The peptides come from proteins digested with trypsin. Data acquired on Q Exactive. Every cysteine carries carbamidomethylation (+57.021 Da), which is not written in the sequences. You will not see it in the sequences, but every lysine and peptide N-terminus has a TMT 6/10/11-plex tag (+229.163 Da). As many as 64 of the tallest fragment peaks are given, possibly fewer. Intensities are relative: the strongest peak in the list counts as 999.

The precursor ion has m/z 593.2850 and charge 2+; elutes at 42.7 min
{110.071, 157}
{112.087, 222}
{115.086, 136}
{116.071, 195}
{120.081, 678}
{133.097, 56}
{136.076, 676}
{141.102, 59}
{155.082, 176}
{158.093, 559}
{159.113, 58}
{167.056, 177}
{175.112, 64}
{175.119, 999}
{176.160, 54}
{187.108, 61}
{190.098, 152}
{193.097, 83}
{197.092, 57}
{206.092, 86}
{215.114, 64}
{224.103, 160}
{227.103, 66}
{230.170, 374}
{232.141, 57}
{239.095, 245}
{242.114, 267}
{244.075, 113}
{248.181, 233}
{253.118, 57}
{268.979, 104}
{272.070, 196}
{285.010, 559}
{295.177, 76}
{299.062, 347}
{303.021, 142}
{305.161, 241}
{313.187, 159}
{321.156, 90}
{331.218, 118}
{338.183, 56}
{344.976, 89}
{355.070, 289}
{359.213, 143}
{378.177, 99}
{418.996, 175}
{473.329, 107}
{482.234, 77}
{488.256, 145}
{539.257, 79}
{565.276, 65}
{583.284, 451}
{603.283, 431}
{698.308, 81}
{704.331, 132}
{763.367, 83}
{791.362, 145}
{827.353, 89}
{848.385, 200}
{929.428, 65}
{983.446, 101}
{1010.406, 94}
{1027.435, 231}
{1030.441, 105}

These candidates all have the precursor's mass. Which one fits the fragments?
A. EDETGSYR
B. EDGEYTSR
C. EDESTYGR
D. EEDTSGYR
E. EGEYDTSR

D.

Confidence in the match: 99%
What each peak is:
  112.087 imm R-NH3
  136.076 imm Y
  158.093 y1-NH3
  175.119 y1
  230.170 intact tag
  321.156 y2-NH3
  331.218 a1
  338.183 y2
  359.213 b1
  378.177 y3-NH3
  482.234 y4
  488.256 b2
  565.276 y5-H2O
  583.284 y5
  603.283 b3
  698.308 y6
  704.331 b4
  763.367 a5
  791.362 b5
  827.353 y7
  848.385 b6